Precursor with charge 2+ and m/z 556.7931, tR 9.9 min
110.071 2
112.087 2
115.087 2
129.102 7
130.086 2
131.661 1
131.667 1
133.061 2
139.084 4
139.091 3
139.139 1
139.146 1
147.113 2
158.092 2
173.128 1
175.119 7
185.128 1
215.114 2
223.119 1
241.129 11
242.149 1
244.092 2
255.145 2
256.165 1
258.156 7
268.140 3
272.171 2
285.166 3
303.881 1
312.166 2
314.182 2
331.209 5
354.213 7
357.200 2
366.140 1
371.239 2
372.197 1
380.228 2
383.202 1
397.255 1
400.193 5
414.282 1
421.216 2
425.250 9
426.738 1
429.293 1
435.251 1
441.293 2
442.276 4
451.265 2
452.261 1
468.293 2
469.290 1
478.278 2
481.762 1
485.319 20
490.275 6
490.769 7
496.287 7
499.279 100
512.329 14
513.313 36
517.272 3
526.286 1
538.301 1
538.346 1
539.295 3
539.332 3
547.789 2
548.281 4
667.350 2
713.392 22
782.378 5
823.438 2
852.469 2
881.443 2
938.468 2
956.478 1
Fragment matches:
112.087: immonium R-17
158.092: y1-17
175.119: y1
215.114: y2-17
244.092: b2
285.166: QR internal
314.182: y3-17
331.209: y3
357.200: y7^2
372.197: a3
400.193: b3
426.738: y8-17^2
435.251: y8^2
490.275: y9-18^2
490.769: y9-17^2
499.279: y9^2
517.272: y5
547.789: parent-18^2
548.281: parent-17^2
713.392: y7
782.378: b7
852.469: y8-17
881.443: b8
938.468: b9
Leading candidate: DQRPVGEVGR, 0.99
Chemical formula: C45H77N17O16 | Calculated mass: 1111.5734 Da | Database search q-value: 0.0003 | Organism: Homo sapiens | Observed mass: 1111.572 Da

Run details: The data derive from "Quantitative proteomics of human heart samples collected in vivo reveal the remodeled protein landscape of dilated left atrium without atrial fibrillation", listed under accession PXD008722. The sample was obtained from Homo sapiens. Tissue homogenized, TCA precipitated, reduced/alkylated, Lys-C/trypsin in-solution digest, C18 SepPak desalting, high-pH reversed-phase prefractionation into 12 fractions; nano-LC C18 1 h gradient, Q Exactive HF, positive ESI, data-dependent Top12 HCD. Conditions of this sample: material: right atrium biopsy; clinical group: mitral valve regurgitation; fraction: 8. The sample was digested using trypsin. Fragmented by HCD.